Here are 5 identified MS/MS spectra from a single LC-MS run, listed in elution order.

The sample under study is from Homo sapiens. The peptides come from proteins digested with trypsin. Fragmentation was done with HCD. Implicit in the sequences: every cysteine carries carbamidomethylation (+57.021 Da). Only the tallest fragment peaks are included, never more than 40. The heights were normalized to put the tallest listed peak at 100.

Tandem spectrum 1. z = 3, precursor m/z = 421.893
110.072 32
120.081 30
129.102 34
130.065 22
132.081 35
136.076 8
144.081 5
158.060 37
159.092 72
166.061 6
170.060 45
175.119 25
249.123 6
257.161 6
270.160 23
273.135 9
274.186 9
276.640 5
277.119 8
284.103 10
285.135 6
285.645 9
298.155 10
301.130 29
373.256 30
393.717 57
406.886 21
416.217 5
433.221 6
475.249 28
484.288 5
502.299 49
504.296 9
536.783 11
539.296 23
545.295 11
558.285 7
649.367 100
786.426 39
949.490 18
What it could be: {"WKYHFEVVR": "99%"}
Formula: C62H86N16O13; Source protein: Beta-1,3-galactosyl-O-glycosyl-glycoprotein beta-1,6-N-acetylglucosaminyltransferase 3 (GCNT3, O95395); Position in protein: 265-273; Neutral mass: 1262.657 Da; Order not shown by the fragments: none
Assigned peaks:
110.072 → H immonium
120.081 → F immonium
136.076 → Y immonium
159.092 → W immonium
175.119 → y1
249.123 → int FE-CO
257.161 → y2-NH3
273.135 → int YH-CO
274.186 → y2
277.119 → int FE
285.135 → int HF
298.155 → b2-NH3
301.130 → int YH
373.256 → y3
393.717 → y6 2+
416.217 → prec-NH3 3+
475.249 → y7 2+
484.288 → y4-H2O
502.299 → y4
539.296 → y8 2+
649.367 → y5
786.426 → y6
949.490 → y7

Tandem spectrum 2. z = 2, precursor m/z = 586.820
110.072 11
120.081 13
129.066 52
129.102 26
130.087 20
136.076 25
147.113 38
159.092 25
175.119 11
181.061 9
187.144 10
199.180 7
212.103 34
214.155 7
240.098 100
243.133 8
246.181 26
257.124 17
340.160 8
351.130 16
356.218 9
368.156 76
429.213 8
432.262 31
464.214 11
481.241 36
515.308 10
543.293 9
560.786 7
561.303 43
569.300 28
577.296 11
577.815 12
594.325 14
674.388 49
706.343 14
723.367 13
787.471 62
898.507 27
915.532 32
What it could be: {"(ac)-SQQLIEWVK": "99%"}
Formula: C54H85N13O16; Source protein: Beta-1,3-galactosyl-O-glycosyl-glycoprotein beta-1,6-N-acetylglucosaminyltransferase 3 (GCNT3, O95395); Position in protein: 315-323; Neutral mass: 1171.625 Da; Order not shown by the fragments: S1-Q2
Assigned peaks:
129.102 → y1-H2O
130.087 → y1-NH3
147.113 → y1
159.092 → W immonium
240.098 → b2-H2O
243.133 → int IE
246.181 → y2
257.124 → int QQ
356.218 → int LIE
368.156 → b3-H2O
429.213 → int IEW
432.262 → y3
481.241 → b4-H2O
543.293 → y4-H2O
561.303 → y4
577.815 → prec-H2O 2+
594.325 → b5-H2O
674.388 → y5
723.367 → b6-H2O
787.471 → y6
898.507 → y7-NH3
915.532 → y7

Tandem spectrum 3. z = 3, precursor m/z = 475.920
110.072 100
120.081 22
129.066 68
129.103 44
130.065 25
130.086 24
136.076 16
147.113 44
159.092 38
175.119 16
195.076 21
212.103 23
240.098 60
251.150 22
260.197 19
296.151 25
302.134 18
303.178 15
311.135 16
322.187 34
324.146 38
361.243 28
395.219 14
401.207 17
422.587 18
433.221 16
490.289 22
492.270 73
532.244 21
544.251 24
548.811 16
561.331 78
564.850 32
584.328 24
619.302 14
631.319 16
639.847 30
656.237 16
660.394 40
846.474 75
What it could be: {"EQALHWVAETLK as its M+1 isotope": "90%"}
Formula: C65H101N17O19; Source protein: Glutathione hydrolase 7 (GGT7, Q9UJ14); Position in protein: 402-413; Neutral mass: 1424.738 Da (M+1 peak); Order not shown by the fragments: E1-Q2
Assigned peaks:
110.072 → H immonium
129.103 → y1-H2O
130.086 → y1-NH3
147.113 → y1
159.092 → W immonium
240.098 → b2-H2O
251.150 → int LH
260.197 → y2
296.151 → int HW-CO
302.134 → int AET
311.135 → b3-H2O
322.187 → y6-NH3 2+
324.146 → int HW
361.243 → y3
401.207 → int VAET
490.289 → y4
492.270 → y8 2+
548.811 → y9 2+
561.331 → y5
584.328 → y10 2+
631.319 → b11-NH3 2+
639.847 → y11-NH3 2+
660.394 → y6
846.474 → y7

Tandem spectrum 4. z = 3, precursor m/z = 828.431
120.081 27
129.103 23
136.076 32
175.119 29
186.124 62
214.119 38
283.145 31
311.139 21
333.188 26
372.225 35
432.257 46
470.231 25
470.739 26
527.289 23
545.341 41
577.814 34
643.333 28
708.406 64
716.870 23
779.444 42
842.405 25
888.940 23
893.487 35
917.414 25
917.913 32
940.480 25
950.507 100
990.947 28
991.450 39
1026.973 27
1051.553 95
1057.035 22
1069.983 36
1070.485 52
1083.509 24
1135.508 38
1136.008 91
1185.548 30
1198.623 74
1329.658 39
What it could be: {"KKDPPPYNLTMFTGNAYIVASR": "99%"}
Formula: C113H175N29O32S; Source protein: Beta-1,3-galactosyl-O-glycosyl-glycoprotein beta-1,6-N-acetylglucosaminyltransferase 3 (GCNT3, O95395); Position in protein: 282-303; Neutral mass: 2482.271 Da; Order not shown by the fragments: P4-N8, A20-S21
Assigned peaks:
120.081 → F immonium
129.103 → b2 2+
136.076 → Y immonium
175.119 → y1
333.188 → y3
372.225 → b3
432.257 → y4
527.289 → b9 2+
545.341 → y5
577.814 → b10 2+
643.333 → b11 2+
708.406 → y6
716.870 → b12 2+
779.444 → y7
893.487 → y8
940.480 → b8
950.507 → y9
1051.553 → y10
1198.623 → y11
1329.658 → y12

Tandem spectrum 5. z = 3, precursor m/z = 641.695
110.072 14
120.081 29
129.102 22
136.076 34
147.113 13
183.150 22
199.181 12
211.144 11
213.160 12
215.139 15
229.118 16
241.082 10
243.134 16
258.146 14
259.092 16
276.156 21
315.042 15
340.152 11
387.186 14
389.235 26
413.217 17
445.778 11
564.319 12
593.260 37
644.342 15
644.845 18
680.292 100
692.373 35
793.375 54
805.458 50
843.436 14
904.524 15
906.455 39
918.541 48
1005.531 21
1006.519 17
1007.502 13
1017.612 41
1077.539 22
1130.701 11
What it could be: {"LEALHQILVLLSGMEEK": "99%"}
Formula: C86H147N21O26S; Source protein: Probable E3 ubiquitin-protein ligase HERC1 (HERC1, Q15751); Position in protein: 1638-1654; Neutral mass: 1922.063 Da; Order not shown by the fragments: L1-E2, A3-H5, G13-E15
Assigned peaks:
110.072 → H immonium
129.102 → y1-H2O
147.113 → y1
213.160 → int LV
215.139 → a2
241.082 → int EE-H2O
243.134 → b2
258.146 → y2-H2O
259.092 → int EE
276.156 → y2
387.186 → y3-H2O
564.319 → b5
593.260 → y5
680.292 → y6
692.373 → b6
793.375 → y7
805.458 → b7
906.455 → y8
918.541 → b8
1005.531 → y9
1017.612 → b9
1130.701 → b10